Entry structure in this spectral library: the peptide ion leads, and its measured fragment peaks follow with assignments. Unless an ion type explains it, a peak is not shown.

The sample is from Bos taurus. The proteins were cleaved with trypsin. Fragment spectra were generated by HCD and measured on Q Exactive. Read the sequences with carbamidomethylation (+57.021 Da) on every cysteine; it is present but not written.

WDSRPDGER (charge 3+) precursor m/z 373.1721
- 158.09 = 5% <y1-NH3>
- 159.09 = 32% <imm W>
- 175.12 = 22% <y1>
- 287.14 = 9% <y5++>
- 359.17 = 3% <internal DSR>
- 361.18 = 25% <y3>
- 365.18 = 3% <y6++>
- 367.50 = 28% <p-NH3+++>
- 408.70 = 77% <y7++>
- 456.22 = 3% <internal DSRP>
- 457.21 = 7% <y8-H2O++>
- 457.71 = 7% <y8-NH3++>
- 466.22 = 100% <y8++>
- 476.21 = 3% <y4>
- 573.26 = 17% <y5>
Chance of being right: 0.99

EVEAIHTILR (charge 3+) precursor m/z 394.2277
- 175.12 = 32% <y1>
- 201.12 = 30% <a2>
- 211.11 = 14% <b2-H2O>
- 271.17 = 8% <y2-NH3>
- 288.20 = 18% <y2>
- 311.19 = 49% <y5-H2O++>
- 320.20 = 100% <y5++>
- 367.74 = 9% <y6-H2O++>
- 368.24 = 11% <y6-NH3++>
- 376.74 = 29% <y6++>
- 401.29 = 19% <y3>
- 403.26 = 8% <y7-H2O++>
- 412.26 = 19% <y7++>
- 467.78 = 59% <y8-H2O++>
- 476.78 = 20% <y8++>
- 502.33 = 86% <y4>
- 621.39 = 10% <y5-H2O>
- 639.40 = 49% <y5>
- 752.47 = 10% <y6>
Chance of being right: 0.99

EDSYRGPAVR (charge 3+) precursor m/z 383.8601
- 158.09 = 12% <y1-NH3>
- 175.12 = 45% <y1>
- 221.64 = 7% <y4++>
- 227.07 = 15% <b2-H2O>
- 274.19 = 8% <y2>
- 328.20 = 66% <y6++>
- 345.22 = 35% <y3>
- 407.21 = 10% <internal SYR>
- 409.74 = 46% <y7++>
- 442.28 = 14% <y4>
- 444.74 = 6% <y8-NH3++>
- 453.25 = 100% <y8++>
- 464.22 = 7% <internal SYRG>
- 499.30 = 32% <y5>
- 510.76 = 32% <y9++>
- 690.29 = 15% <b6-H2O>
Chance of being right: 0.99